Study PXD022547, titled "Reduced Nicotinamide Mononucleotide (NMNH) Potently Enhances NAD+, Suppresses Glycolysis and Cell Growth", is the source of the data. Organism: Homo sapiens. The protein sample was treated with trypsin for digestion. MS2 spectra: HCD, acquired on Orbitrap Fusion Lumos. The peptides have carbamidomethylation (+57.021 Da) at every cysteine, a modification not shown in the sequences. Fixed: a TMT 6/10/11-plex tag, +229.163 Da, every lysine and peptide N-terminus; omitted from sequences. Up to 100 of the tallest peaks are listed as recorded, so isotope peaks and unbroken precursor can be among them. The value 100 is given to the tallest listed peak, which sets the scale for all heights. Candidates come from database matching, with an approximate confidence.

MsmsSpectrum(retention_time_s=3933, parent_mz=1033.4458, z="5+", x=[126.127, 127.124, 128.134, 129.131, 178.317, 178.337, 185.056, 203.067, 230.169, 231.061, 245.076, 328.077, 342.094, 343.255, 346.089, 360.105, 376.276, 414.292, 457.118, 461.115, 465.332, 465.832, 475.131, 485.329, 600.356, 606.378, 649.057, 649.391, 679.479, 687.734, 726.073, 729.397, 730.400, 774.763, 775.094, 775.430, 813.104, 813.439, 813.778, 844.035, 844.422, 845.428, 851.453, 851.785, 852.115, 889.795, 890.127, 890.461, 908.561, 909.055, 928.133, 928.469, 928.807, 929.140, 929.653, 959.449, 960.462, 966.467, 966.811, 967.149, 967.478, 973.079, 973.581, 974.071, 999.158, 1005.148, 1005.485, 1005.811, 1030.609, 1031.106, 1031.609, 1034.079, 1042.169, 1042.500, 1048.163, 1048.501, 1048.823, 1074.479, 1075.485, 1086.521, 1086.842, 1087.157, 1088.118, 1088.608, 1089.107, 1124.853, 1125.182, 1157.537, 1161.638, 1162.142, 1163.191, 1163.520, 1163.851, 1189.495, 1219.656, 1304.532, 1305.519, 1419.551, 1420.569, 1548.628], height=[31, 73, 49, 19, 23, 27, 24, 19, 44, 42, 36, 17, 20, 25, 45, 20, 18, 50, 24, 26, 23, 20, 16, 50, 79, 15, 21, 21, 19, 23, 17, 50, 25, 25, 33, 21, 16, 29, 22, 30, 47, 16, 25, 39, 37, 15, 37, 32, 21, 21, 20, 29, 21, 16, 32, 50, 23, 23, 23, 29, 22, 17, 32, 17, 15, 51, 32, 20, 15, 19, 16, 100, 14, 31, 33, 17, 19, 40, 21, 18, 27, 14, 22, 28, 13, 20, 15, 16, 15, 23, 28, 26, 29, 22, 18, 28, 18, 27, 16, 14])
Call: LAADEDDDDDDEEDDDEDDDDDDFDDEEAEEKAPVKK
Probability correct: 99%
Runners-up: -
Mods: only the fixed ones
Error: -0.5 ppm
Explained intensity: 66%
Protein match: Nucleophosmin (NPM1, P06748)
Location: 158-194
Species: Homo sapiens
Observed mass: 5162.193 Da
Peak identities: [(376.276, "y1"), (929.653, "y4"), (465.332, "y4^2"), (679.479, "y6^2"), (844.035, "y9^2"), (908.561, "y10^2"), (973.079, "y11^2"), (649.057, "y11^3"), (1030.609, "y12^2"), (1088.118, "y13^2"), (1161.638, "y14^2"), (774.763, "y14^3"), (813.104, "y15^3"), (851.453, "y16^3"), (889.795, "y17^3"), (928.133, "y18^3"), (966.467, "y19^3"), (343.255, "b1"), (414.292, "b2"), (485.329, "b3"), (600.356, "b4"), (729.397, "b5"), (844.422, "b6"), (959.449, "b7"), (1074.479, "b8"), (1189.495, "b9"), (1304.532, "b10"), (1419.551, "b11"), (1548.628, "b12"), (203.067, "int(DD-28)"), (231.061, "int(DD)"), (245.076, "int(DE)"), (342.094, "int(DED-18)"), (346.089, "int(DDD)"), (360.105, "int(DED)"), (461.115, "int(DDDD)"), (475.131, "int(DEDD)"), (230.169, "intact tag"), (126.127, "reporter"), (127.124, "reporter"), (128.134, "reporter"), (129.131, "reporter"), (465.832, "y4^2 isotope"), (649.391, "y11^3 isotope"), (730.400, "b5 isotope"), (775.094, "y14^3 isotope"), (775.430, "y14^3 2nd isotope"), (813.439, "y15^3 isotope"), (813.778, "y15^3 2nd isotope"), (845.428, "b6 isotope"), (851.785, "y16^3 isotope"), (852.115, "y16^3 2nd isotope"), (890.127, "y17^3 isotope"), (890.461, "y17^3 2nd isotope"), (928.469, "y18^3 isotope"), (928.807, "y18^3 2nd isotope"), (929.140, "y18^3 3rd isotope"), (973.581, "y11^2 isotope"), (1031.106, "y12^2 isotope"), (1031.609, "y12^2 2nd isotope"), (1075.485, "b8 isotope"), (1162.142, "y14^2 isotope")]